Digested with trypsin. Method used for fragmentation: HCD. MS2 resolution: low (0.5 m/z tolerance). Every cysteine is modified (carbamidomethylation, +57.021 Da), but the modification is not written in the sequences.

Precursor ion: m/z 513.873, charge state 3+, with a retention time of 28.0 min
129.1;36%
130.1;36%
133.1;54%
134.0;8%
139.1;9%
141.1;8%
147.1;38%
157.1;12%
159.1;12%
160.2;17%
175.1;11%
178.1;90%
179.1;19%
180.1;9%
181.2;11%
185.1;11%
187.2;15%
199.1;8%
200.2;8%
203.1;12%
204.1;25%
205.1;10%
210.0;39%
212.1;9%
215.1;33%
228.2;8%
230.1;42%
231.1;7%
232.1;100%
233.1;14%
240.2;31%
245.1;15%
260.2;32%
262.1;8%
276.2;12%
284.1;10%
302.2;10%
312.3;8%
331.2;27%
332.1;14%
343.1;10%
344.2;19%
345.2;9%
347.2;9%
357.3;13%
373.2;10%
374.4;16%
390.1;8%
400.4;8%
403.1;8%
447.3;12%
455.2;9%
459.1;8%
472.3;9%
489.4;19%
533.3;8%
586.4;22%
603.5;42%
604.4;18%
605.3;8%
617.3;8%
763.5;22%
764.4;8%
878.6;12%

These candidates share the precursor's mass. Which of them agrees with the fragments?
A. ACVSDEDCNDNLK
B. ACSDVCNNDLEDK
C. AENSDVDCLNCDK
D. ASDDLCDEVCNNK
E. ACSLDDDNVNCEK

The answer is ACVSDEDCNDNLK, option A. Ion matches (b and y): 14 for A, 4 for B, 3 for C, 4 for D and 6 for E.

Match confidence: confident, 99%
Peak labels:
mz,ion
129.1,y1-H2O
147.1,y1
204.1,a2
232.1,b2
260.2,y2
331.2,b3
357.3,y3-NH3
374.4,y3
472.3,y4-NH3
489.4,y4
533.3,b5
586.4,y5-NH3
603.5,y5
604.4,y5 isotope
763.5,y6
764.4,y6 isotope
878.6,y7